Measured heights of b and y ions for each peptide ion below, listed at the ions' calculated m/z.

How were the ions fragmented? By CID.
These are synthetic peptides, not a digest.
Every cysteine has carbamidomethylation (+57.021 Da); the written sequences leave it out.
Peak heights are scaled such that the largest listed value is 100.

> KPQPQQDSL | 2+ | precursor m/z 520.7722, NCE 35
219.134:24 (y2), 226.137:47 (b4++), 226.155:47 (b2), 290.166:1 (b5++), 334.161:9 (y3), 354.195:84 (b6++), 354.214:84 (b3), 411.709:14 (b7++), 451.266:4 (b4), 455.225:100 (b8++),
462.219:19 (y4), 579.325:33 (b5), 590.278:2 (y5), 687.331:87 (y6), 707.383:41 (b6), 815.389:31 (y7), 822.410:52 (b7), 909.442:35 (b8), 912.442:1 (y8)

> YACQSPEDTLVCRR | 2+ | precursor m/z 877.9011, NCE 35
331.220:2 (y2), 395.138:9 (b3), 460.243:3 (y7++), 491.251:2 (y3), 523.197:4 (b4), 573.290:16 (y9++), 590.319:2 (y4), 610.229:16 (b5), 616.806:5 (y10++), 680.836:2 (y11++),
703.403:3 (y5), 707.282:3 (b6), 760.851:10 (y12++), 796.369:7 (y13++), 804.451:100 (y6), 836.324:5 (b7), 919.478:9 (y7), 951.351:36 (b8), 1048.520:1 (y8), 1052.399:1 (b9),
1145.573:4 (y9), 1165.483:1 (b10), 1232.605:1 (y10), 1264.551:2 (b11), 1360.664:1 (y11), 1424.582:1 (b12), 1520.694:1 (y12), 1580.683:7 (b13), 1591.732:1 (y13)

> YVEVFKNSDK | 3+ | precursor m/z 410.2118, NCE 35
147.113:2 (y1), 175.090:1 (y3++), 232.111:1 (y4++), 262.140:1 (y2), 263.139:9 (b2), 296.158:1 (y5++), 349.172:1 (y3), 369.693:2 (y6++), 383.710:1 (b6++), 392.182:2 (b3),
419.227:4 (y7++), 440.732:1 (b7++), 463.215:3 (y4), 483.748:100 (y8++), 484.248:100 (b8++), 491.250:1 (b4), 533.282:23 (y9++), 541.761:1 (b9++), 591.310:1 (y5), 638.318:1 (b5),
738.378:2 (y6), 766.413:1 (b6), 837.446:1 (y7), 880.456:1 (b7), 966.489:1 (y8), 967.488:1 (b8)

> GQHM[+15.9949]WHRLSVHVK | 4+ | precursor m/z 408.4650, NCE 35
128.418:1 (y3+++), 147.113:3 (y1), 162.077:1 (b3++), 186.087:7 (b2), 192.124:2 (y3++), 228.146:2 (y6+++), 241.658:1 (y4++), 246.181:4 (y2), 265.111:1 (b6+++), 280.180:1 (y7+++),
285.174:2 (y5++), 317.145:1 (b7+++), 323.146:1 (b3), 325.866:2 (y8+++), 341.716:2 (y6++), 354.840:2 (b8+++), 383.240:5 (y3), 383.851:21 (b9+++), 387.893:36 (y9+++), 397.164:20 (b6++),
419.767:3 (y7++), 436.905:9 (y10+++), 462.560:16 (b11+++), 475.214:3 (b7++), 482.591:100 (y11+++), 488.296:10 (y8++), 495.582:12 (b12+++), 525.277:1 (y12+++), 569.341:2 (y5), 575.272:3 (b9++),
581.336:2 (y9++), 624.806:7 (b10++), 654.853:1 (y10++), 656.261:1 (b5), 682.425:1 (y6), 693.336:18 (b11++), 949.421:1 (b7), 1062.505:1 (b8), 1149.537:1 (b9)

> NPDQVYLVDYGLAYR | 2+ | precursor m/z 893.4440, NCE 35
327.130:1 (b3), 338.182:8 (y2), 409.219:14 (y3), 429.211:2 (y7++), 455.188:8 (b4), 522.303:8 (y4), 535.287:1 (y9++), 554.257:26 (b5), 579.325:30 (y5), 666.353:1 (y11++),
717.320:20 (b6), 730.383:7 (y12++), 742.388:39 (y6), 787.896:11 (y13++), 830.404:23 (b7), 836.422:24 (y14++), 857.415:90 (y7), 929.473:27 (b8), 956.484:59 (y8), 1044.500:13 (b9),
1069.568:50 (y9), 1207.563:11 (b10), 1232.631:100 (y10), 1264.584:6 (b11), 1331.699:27 (y11), 1377.668:10 (b12), 1448.706:7 (b13), 1459.758:19 (y12), 1574.785:3 (y13), 1611.769:4 (b14),
1671.838:1 (y14)

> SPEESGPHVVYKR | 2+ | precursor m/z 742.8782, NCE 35
303.214:10 (y2), 314.135:12 (b3), 401.240:2 (y6++), 443.177:18 (b4), 449.767:4 (y7++), 466.277:61 (y3), 478.277:9 (y8++), 510.243:1 (b10++), 521.793:46 (y9++), 530.209:10 (b5),
565.346:100 (y4), 586.315:63 (y10++), 587.231:20 (b6), 650.836:86 (y11++), 655.822:4 (b12++), 664.414:39 (y5), 684.284:1 (b7), 699.362:68 (y12++), 801.473:8 (y6), 821.342:17 (b8),
898.526:65 (y7), 920.411:65 (b9), 955.547:76 (y8), 1019.479:44 (b10), 1042.579:86 (y9), 1171.622:37 (y10), 1182.543:21 (b11), 1300.664:12 (y11), 1310.638:42 (b12)